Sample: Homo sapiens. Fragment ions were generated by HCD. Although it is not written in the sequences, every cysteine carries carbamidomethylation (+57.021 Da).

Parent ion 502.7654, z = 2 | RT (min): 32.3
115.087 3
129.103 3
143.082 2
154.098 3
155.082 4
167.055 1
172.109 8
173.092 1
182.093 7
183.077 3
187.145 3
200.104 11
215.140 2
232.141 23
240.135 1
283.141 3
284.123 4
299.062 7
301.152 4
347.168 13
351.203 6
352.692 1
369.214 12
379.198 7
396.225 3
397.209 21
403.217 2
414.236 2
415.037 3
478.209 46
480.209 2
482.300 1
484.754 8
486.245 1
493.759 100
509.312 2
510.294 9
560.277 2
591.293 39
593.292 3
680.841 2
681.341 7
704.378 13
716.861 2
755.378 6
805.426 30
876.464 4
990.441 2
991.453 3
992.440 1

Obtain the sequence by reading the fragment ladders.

With m/z 502.7654 and charge 2+, the precursor has a neutral mass of 1003.516 Da.

From the C-terminus, the y series, with water plus one proton (19.018) as its origin:
y2 232.141: +213.123 = maybe G + R, or N + V; order not shown
y3 347.168: +115.027 = D
y4 478.209: +131.041 = M
y5 591.293: +113.084 = L/I
y6 704.378: +113.085 = L/I
y7 805.426: +101.048 = T
y8 876.464: +71.038 = A
Between the last y ion and the whole peptide (MH+): 128.06 = Q

b fragments, read from the N-terminus, starting with one proton (1.007):
b2 200.104: +199.097 = maybe A + Q; order not shown
b3 301.152: +101.048 = T
b4 414.236: +113.084 = L/I

Putting the steps together: QATLLMD<gap 213.123>. This is not a full sequence. L = Leu or Ile.

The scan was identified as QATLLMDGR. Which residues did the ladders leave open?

213.123 Da is GR, whose residues add up to 213.123.
The whole peptide comes to 1003.512 Da, against 1003.516 measured.

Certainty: 0.99
Explained peaks:
232.141: y2
347.168: y3
478.209: y4
591.293: y5
704.378: y6
352.692: y6++
805.426: y7
403.217: y7++
876.464: y8
200.104: b2
301.152: b3
414.236: b4
182.093: b2-H2O
183.077: b2-NH3
283.141: b3-H2O
284.123: b3-NH3
396.225: b4-H2O
397.209: b4-NH3
509.312: b5-H2O
510.294: b5-NH3
755.378: b7-H2O
172.109: a2
493.759: parent-H2O++
155.082: internal-AT-H2O
173.092: internal-AT
187.145: internal-TL-CO
215.140: internal-TL